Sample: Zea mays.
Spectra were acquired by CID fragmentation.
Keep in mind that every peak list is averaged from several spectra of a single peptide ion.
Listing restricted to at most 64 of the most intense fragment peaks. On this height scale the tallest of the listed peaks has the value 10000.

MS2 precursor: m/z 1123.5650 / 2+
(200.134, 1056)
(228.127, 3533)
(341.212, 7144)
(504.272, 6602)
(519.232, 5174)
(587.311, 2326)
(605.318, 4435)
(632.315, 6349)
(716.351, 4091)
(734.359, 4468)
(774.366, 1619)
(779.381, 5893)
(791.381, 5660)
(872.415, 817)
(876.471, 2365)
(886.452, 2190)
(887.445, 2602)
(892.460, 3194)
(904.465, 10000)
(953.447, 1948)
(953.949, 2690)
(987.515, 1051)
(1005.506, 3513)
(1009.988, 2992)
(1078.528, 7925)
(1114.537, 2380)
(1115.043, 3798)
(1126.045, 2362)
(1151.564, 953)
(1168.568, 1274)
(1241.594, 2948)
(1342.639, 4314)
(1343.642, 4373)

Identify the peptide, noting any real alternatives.
NILYTEGITYGELFLENEK [firm, 99%]

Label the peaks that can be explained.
{"b8": 904.47, "y9": 1078.53, "b3": 341.21, "b4": 504.27, "y5": 632.32, "y6": 779.38, "b7": 791.38, "y4": 519.23, "b6": 734.36, "b5": 605.32, "y11 isotope": 1343.64, "y11": 1342.64, "b6-H2O": 716.35, "parent-NH3++": 1115.04, "b2": 228.13, "b9": 1005.51, "y7": 892.46, "y17++": 1009.99, "y10": 1241.59, "y16++ isotope": 953.95, "b8-NH3": 887.45, "parent-H2O++": 1114.54, "a8": 876.47, "b5-H2O": 587.31, "b8-H2O": 886.45, "y16++": 953.45, "b7-NH3": 774.37, "b10": 1168.57, "a2": 200.13, "b9-H2O": 987.52}

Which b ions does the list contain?
b2, b3, b4, b5, b6, b7, b8, b9 and b10.

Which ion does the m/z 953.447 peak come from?
mz=953.447; ion=y16++; description=the last 16 residues (YTEGITYGELFLENEK), charge 2+

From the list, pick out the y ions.
y4, y5, y6, y7, y9, y10, y11, y16 and y17.

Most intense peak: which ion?
The ion observed at m/z 904.465 is b8. It represents the first 8 residues (NILYTEGI), charge 1+.